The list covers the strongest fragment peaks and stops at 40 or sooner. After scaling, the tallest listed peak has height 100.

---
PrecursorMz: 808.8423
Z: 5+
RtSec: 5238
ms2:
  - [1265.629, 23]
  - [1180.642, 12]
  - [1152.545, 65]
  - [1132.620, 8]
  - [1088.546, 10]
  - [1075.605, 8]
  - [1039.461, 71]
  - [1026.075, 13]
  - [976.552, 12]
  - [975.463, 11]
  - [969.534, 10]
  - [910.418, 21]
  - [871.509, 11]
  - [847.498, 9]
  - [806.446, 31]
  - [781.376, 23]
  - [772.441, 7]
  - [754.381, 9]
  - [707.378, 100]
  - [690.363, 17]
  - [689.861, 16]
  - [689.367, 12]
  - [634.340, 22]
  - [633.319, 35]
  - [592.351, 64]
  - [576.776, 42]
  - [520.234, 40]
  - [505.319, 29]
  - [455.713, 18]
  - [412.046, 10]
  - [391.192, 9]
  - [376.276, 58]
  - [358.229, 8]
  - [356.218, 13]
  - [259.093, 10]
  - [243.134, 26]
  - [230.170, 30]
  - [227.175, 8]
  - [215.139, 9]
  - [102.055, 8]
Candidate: (tmt)-QFEM(ox)EELILELAAQVLEDK(tmt)GVGFGLVDSEK(tmt)
Certainty: almost certain
Modified residues: a TMT 6/10/11-plex tag on the N-terminus, oxidation on M4, a TMT 6/10/11-plex tag on K19 and a TMT 6/10/11-plex tag on K30; Chemical formula: C173[13C]12H298N37[15N]3O57S; Calculated mass: 4039.1684 Da; Share of listed intensity explained: 76%; From protein: Calsequestrin-1 (Casq1, O09165); Location: 84-113; Taxon: Mus musculus
Annotated peaks: 376.276 y1, 505.319 y2, 592.351 y3, 707.378 y4, 806.446 y5, 976.552 y7, 1180.642 y9, 847.498 y12^2+, 969.534 y14^2+, 1026.075 y15^2+, 1075.605 y16^2+, 358.229 b1, 634.340 b3, 781.376 b4, 910.418 b5, 1039.461 b6, 1152.545 b7, 1265.629 b8, 689.367 y4-18, 975.463 b6-64, 1088.546 b7-64, 215.139 int. EL-28, 227.175 int. LI, 243.134 int. EL, 259.093 int. EE, 356.218 int. ELI, 102.055 imm(E), 230.170 cleaved tag

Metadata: The specimen is from Mus musculus. Conditions of this sample: strain: C57BL/6J; material: quadriceps muscle; extract: TiO2 phosphopeptide enrichment (acetyl-lysine flow-through); sex: male; mixed groups: young, aged, aged + Corylin, pooled reference. Digest: trypsin. Instrument: Orbitrap Fusion Lumos.